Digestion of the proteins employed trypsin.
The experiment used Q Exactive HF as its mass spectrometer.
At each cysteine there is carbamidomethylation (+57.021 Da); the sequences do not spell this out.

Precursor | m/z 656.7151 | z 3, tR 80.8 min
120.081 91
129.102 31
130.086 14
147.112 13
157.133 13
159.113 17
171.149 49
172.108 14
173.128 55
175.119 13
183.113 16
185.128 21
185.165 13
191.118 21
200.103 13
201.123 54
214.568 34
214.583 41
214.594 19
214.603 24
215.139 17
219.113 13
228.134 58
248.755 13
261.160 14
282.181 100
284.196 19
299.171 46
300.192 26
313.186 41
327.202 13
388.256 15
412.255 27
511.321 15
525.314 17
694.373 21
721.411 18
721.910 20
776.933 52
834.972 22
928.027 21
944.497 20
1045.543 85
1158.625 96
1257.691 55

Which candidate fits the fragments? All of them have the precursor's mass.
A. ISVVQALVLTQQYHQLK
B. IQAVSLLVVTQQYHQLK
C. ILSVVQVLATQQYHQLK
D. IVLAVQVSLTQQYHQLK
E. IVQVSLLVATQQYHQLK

A, which is ISVVQALVLTQQYHQLK. Matched b and y ions per candidate: 12 for A, 8 for B, 6 for C, 7 for D and 7 for E.

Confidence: 99%
Interpreted peaks:
| m/z | ion |
|---|---|
| 129.102 | y1-H2O+ |
| 130.086 | y1-NH3+ |
| 147.112 | y1+ |
| 157.133 | int. AL-CO |
| 172.108 | int. QA-CO |
| 173.128 | a2+ |
| 183.113 | b2-H2O+ |
| 185.128 | int. AL |
| 200.103 | int. QA |
| 201.123 | b2+ |
| 215.139 | int. LT |
| 228.134 | int. VQ |
| 282.181 | b3-H2O+ |
| 284.196 | int. ALV |
| 299.171 | int. VQA |
| 300.192 | b3+ |
| 313.186 | int. QAL |
| 327.202 | int. VVQ |
| 388.256 | y3+ |
| 412.255 | int. VQAL |
| 525.314 | y4+ |
| 721.411 | y12++ |
| 721.910 | y12++ iso1 |
| 776.933 | y13-NH3++ |
| 834.972 | y14++ |
| 928.027 | y16++ |
| 944.497 | y7+ |
| 1045.543 | y8+ |
| 1158.625 | y9+ |
| 1257.691 | y10+ |